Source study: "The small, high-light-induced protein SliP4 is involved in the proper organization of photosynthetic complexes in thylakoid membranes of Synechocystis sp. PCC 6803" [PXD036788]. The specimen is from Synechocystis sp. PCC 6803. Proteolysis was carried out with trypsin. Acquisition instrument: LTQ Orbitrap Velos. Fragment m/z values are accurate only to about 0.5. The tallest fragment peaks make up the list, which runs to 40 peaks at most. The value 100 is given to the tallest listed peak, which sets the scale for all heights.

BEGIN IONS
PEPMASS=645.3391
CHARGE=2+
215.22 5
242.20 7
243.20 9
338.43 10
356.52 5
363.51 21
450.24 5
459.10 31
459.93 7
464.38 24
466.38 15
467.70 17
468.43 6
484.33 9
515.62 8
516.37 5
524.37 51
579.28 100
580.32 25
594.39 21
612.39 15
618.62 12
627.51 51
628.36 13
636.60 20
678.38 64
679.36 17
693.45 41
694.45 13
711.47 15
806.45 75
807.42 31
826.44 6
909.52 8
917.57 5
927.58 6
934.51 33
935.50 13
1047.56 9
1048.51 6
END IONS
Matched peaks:
b6^2 363.51
y4 466.38
y8^2 467.70
b4 484.33
b5-H2O 594.39
b5 612.39
precursor-H2O^2 636.60
y6 678.38
y6 isotope 679.36
y7 806.45
y7 isotope 807.42
y8-NH3 917.57
y8 934.51
y8 isotope 935.50
Possible identities:
1. MHSQKLVTAM(ox)K [95%]
Mods: oxidation on M10; Formula: C54H96N16O16S2; Precursor mass error: +0.4 ppm; Share of listed intensity explained: 43%; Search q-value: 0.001; Protein: Sll1971 protein (sll1971, P73369); Taxon: Synechocystis sp.; Precursor neutral mass: 1288.664 Da; Stretches of unproven order: M1-S3, T8-K11